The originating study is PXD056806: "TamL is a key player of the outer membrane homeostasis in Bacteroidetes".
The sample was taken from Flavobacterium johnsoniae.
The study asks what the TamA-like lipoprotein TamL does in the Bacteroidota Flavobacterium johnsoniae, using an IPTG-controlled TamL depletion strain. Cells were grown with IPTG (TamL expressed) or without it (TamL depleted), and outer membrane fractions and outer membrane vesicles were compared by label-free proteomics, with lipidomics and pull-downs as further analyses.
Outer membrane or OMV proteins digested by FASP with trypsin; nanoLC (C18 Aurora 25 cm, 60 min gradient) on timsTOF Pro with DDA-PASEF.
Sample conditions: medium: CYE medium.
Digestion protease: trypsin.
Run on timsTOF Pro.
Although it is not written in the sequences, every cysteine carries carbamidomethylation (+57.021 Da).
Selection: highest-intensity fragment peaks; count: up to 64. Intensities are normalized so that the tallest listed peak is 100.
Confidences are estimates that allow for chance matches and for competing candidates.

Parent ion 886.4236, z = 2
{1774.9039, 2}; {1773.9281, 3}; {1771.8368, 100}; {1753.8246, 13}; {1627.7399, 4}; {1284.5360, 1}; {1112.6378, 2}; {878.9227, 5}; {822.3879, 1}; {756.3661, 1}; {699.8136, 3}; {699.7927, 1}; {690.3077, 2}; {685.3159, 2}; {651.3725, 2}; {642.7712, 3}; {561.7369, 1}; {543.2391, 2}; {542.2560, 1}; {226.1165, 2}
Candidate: QVEEGRDFCYLLDK, highly likely
Modifications: only the fixed ones; Molecular formula: C77H118N20O26S; Theoretical neutral mass: 1770.8247 Da; Error: +4.5 ppm; Cleavages seen: 4 of 13; Protein's organism: Flavobacterium johnsoniae; Precursor neutral mass: 1770.833 Da; Order taken from the database: V2-G5, R6-C9, L11-K14
Interpreted peaks: 1771.84: parent; 642.77: b10^2; 651.37: y5; 543.24: b5; 690.31: b11-H2O^2; 822.39: y13^2; 1284.54: b10